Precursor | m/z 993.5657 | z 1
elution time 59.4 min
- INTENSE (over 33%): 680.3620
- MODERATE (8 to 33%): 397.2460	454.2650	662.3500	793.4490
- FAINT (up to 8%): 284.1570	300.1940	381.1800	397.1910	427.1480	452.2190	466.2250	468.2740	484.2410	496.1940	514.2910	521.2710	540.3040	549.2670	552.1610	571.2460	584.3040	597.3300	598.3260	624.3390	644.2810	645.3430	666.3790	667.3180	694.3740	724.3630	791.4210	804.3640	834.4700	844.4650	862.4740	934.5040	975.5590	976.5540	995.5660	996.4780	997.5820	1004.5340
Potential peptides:
1) SLLPEGPPAI	confident
Formula: C46H76N10O14
Precursor error: +4.2 ppm
Intensity explained: 85%
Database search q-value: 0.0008
Protein: Homocysteine-responsive endoplasmic reticulum-resident ubiquitin-like domain member 1 protein (HERPUD1, Q15011)
Residues: 380-389
Species: Homo sapiens
Measured neutral mass: 992.558 Da
Assigned peaks: y3+ (300.1940) | PEGP internal (381.1800) | y4+ (397.2460) | y5+ (454.2650) | b5+ (540.3040) | PEGPPA internal (549.2670) | b6+ (597.3300) | b6+ 13C (598.3260) | y7-H2O+ (662.3500) | a7+ (666.3790) | y7+ (680.3620) | b7+ (694.3740) | b8+ (791.4210) | y8+ (793.4490) | a9+ (834.4700) | b9-H2O+ (844.4650) | b9+ (862.4740) | precursor-H2O+ (975.5590) | precursor-NH3+ (976.5540)

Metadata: The sample was taken from Homo sapiens. Islets lysed by bead beating in IGEPAL buffer; HLA-I complexes immunoprecipitated with W6/32 beads, peptides acid-eluted, 5 kDa filtered, C18 cleaned; nanoElute Aurora C18 60 min gradient on timsTOF SCP, DDA-PASEF. Sample conditions: material: pancreatic islets; clinical group: non-diabetic donor; treatment: none (untreated); extract: HLA class I-bound peptides (W6/32 immunoprecipitation). No digest: the peptides were measured without adding a protease. For these measurements the instrument was timsTOF SCP.